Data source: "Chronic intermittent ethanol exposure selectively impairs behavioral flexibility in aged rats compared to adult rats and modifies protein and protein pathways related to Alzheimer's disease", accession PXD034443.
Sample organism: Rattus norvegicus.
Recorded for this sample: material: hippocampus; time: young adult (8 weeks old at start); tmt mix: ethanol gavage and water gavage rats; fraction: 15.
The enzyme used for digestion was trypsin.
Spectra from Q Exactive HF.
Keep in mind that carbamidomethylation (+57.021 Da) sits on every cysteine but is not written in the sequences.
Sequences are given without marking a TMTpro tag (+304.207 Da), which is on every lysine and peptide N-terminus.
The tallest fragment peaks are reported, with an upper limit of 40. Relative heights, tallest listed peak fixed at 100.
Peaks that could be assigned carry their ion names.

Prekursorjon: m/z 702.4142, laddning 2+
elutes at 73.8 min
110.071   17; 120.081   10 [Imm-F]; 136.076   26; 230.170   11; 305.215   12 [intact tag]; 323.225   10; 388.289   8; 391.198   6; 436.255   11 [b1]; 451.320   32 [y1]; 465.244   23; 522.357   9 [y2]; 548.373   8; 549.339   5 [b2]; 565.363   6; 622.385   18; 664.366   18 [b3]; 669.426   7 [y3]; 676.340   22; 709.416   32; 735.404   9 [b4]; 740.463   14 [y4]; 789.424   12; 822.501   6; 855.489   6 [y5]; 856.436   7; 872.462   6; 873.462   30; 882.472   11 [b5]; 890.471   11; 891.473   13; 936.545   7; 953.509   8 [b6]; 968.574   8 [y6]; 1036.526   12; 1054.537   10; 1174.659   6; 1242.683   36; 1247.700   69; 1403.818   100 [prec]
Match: MLDAFAK, probability 99%
Modifications: only the fixed ones
Share of listed intensity explained: 39%
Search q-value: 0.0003
Source protein: Peroxisomal carnitine O-octanoyltransferase (Crot, P11466)
Location: 483-489
Measured neutral mass: 1402.814 Da
Likely also present: CPNLTYLNLSGNK/3 at m/z 701.39, with y2 565.363, y3 622.385, b3 676.340, y4 709.416, b4 789.424, y5 822.501, b5 890.471, y6 936.545